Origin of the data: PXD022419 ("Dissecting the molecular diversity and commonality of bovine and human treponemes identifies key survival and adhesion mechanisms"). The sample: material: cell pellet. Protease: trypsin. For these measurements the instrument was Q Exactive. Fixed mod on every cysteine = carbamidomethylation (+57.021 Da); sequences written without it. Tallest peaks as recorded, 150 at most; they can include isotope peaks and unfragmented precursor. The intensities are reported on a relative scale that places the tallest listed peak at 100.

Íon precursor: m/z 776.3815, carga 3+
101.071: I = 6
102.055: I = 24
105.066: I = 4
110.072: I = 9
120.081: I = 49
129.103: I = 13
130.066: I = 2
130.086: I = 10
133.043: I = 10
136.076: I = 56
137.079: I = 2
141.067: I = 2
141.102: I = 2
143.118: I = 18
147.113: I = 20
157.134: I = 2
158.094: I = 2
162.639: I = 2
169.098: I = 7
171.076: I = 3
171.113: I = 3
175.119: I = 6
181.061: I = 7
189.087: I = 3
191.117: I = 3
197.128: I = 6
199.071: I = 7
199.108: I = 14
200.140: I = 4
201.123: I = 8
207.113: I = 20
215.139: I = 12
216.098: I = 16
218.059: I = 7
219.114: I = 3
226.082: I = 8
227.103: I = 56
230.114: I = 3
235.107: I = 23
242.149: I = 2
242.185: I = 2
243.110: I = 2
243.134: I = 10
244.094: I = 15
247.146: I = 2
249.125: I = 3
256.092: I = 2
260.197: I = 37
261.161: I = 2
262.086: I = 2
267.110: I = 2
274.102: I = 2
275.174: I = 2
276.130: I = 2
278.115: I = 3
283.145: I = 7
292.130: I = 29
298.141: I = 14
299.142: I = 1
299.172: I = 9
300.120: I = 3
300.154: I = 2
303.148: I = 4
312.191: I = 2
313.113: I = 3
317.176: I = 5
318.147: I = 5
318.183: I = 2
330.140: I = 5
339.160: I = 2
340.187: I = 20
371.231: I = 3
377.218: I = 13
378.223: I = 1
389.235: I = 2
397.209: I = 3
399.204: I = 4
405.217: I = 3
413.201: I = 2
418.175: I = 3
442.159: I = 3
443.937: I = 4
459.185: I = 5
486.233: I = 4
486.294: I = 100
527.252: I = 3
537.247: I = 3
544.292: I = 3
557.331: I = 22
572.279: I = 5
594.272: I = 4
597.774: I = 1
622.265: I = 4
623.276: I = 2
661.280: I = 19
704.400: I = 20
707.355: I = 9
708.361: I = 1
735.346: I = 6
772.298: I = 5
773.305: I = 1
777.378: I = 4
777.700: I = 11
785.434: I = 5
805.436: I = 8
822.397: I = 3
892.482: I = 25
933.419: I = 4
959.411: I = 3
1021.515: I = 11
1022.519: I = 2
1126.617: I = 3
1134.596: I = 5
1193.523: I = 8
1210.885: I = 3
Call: YAGICGISQNELESTFAPEIK
ID confidence: 0.99
Lower-ranked matches: -
Modified residues: only the fixed ones; Precursor mass error: +3.2 ppm; Matched intensity: 79%; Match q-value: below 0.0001; From protein: AAA-ATPase-like domain-containing protein (HMPREF9195_00984, A0AA87NUX5); Measured neutral mass: 2326.123 Da; Residues the ladder does not order: Y1-A2, C5-G6, Q9-E11
Identified fragments: 101.071 [imm. Q] | 102.055 [imm. E] | 120.081 [imm. F] | 129.103 [y1-H2O+] | 130.086 [y1-NH3+] | 133.043 [imm. C(cam)] | 136.076 [imm. Y] | 137.079 [imm. Y M+1] | 141.102 [int AP-CO] | 143.118 [int GI-CO] | 147.113 [y1+] | 169.098 [int AP] | 171.076 [int ST-H2O] | 171.113 [int GI] | 189.087 [int ST] | 191.117 [int FA-CO] | 199.108 [int PE-CO] | 201.123 [int IS] | 207.113 [a2+] | 215.139 [int EL-CO] | 216.098 [int SQ] | 218.059 [int CG] | 219.114 [int FA] | 226.082 [int NE-H2O] | 227.103 [int PE] | 235.107 [b2+] | 242.149 [int AGI] | 242.185 [y2-H2O+] | 243.110 [int QN] | 243.134 [int EL] | 244.094 [int NE] | 249.125 [int TF] | 260.197 [y2+] | 292.130 [b3+] | 298.141 [int APE] | 299.142 [int APE M+1] | 330.140 [int SQN] | 340.187 [int PEI] | 371.231 [y3-H2O+] | 377.218 [a4+] | 378.223 [a4+ M+1] | 389.235 [y3+] | 405.217 [b4+] | 418.175 [int CGIS] | 459.185 [int SQNE] | 486.294 [y4+] | 557.331 [y5+] | 594.272 [a6+] | 622.265 [b6+] | 704.400 [y6+] | 707.355 [a7+] | 708.361 [a7+ M+1] | 735.346 [b7+] | 805.436 [y7+] | 822.397 [b8+] | 892.482 [y8+] | 933.419 [b9-NH3+] | 1021.515 [y9+] | 1022.519 [y9+ M+1] | 1134.596 [y10+] | 1193.523 [b11+]